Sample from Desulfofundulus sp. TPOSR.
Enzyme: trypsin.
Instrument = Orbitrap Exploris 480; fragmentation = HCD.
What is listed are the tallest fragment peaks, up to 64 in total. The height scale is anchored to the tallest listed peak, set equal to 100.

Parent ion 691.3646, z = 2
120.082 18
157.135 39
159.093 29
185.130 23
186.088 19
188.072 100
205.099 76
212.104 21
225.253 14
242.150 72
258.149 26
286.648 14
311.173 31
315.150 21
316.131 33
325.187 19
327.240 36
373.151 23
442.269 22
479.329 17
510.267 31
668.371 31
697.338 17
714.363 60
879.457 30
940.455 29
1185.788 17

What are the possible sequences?
ALGLSPEPNLGQW, probability 0.99

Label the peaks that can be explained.
157.135: a2, 159.093: immonium W, 185.130: b2, 186.088: int. GQ, 205.099: y1, 212.104: int. PN, 242.150: b3, 258.149: int. GLS, 315.150: y2-H2O, 316.131: y2-NH3, 325.187: int. PNL, 373.151: y3-NH3, 442.269: b5, 510.267: int. PNLGQ, 668.371: b7, 697.338: y6-NH3, 714.363: y6, 879.457: b9, 940.455: y8

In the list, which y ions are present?
y1, y6 and y8.

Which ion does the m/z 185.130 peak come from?
m/z 185.130, ion b2, the first 2 residues (AL), charge 1+.

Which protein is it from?
Pilus assembly protein CpaE (SAMN02745219_02300, A0A1M6IE79, Desulfofundulus thermosubterraneus), residues 50 to 62.

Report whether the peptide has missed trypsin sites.
There are none.